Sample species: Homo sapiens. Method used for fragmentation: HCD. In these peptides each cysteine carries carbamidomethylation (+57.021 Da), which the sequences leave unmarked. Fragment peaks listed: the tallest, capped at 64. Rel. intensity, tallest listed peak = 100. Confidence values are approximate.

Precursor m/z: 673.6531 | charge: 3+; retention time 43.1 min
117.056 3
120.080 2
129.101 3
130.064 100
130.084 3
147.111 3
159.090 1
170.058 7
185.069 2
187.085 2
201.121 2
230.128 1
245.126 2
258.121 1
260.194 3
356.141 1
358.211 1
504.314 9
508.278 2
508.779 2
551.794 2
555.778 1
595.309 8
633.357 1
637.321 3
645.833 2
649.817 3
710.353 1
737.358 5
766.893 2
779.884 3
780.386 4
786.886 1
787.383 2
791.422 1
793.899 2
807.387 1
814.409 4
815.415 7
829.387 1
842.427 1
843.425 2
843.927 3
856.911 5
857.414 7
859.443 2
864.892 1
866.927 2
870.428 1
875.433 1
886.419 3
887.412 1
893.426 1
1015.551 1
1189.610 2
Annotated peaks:
mz,ion
147.111,y1 +K
260.194,y2 +L
504.314,y4 +PF
633.357,y5 +E
859.443,y7 +PE
1015.551,y8 +R
508.278,y8(2+)
551.794,y9(2+) +S
1189.610,y10 +S
595.309,y10(2+)
645.833,y11(2+) +T
710.353,y12(2+) +E
766.893,y13(2+) +L
815.415,y14(2+) +P
129.101,y1-H2O
130.084,y1-NH3
842.427,y7-NH3
637.321,y11-NH3(2+)
356.141,internal PEE
358.211,internal PFL
120.080,immonium F
159.090,immonium W
508.779,y8(2+) isotope
Plausible peptides:
* [Carbamyl]-WCPLETSSRPEEPFLK [99%]
Elemental formula: C90H135N23O28S; Monoisotopic mass: 2017.9568 Da; Error: -9.5 ppm; Cleavages seen: 12 of 15; Precursor neutral mass: 2017.937 Da